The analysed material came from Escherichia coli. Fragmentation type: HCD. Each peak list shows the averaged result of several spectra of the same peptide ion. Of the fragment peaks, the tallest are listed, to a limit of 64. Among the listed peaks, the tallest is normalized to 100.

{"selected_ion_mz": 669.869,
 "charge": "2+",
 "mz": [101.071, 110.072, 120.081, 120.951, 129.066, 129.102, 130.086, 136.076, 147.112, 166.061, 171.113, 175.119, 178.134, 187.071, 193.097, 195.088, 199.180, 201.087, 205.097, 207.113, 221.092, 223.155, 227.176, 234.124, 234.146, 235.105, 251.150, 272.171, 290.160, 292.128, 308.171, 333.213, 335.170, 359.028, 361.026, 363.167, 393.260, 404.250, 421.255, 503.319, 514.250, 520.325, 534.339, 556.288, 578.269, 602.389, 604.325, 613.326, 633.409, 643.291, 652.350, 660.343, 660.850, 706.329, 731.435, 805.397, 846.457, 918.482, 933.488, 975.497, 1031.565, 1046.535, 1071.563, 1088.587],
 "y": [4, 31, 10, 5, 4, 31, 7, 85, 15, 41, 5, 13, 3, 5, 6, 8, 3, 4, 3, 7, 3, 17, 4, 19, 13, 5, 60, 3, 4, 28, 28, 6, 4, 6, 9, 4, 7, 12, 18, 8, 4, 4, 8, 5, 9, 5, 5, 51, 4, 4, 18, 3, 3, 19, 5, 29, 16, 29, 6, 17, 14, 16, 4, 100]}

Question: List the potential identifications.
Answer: [Methyl]-VHGLLVQSMANR, near certain

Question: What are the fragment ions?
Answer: 1088.587 = y10; 251.150 = b2; 613.326 = y11 2+; 110.072 = imm. H; 918.482 = y8; 805.397 = y7; 308.171 = b3; 706.329 = y6; 421.255 = b4; 223.155 = a2; 1031.565 = y9; 175.119 = y1; 578.269 = y5; 534.339 = b5; 195.088 = internal HG; 393.260 = a4; 604.325 = y11-H2O 2+; 171.113 = internal GL; 101.071 = imm. Q; 290.160 = b3-H2O; 633.409 = b6; 1071.563 = y10-NH3; 227.176 = internal LL; 199.180 = internal LL-CO

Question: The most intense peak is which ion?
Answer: That's y10 at m/z 1088.587, in other words the last 10 residues (GLLVQSMANR), charge 1+.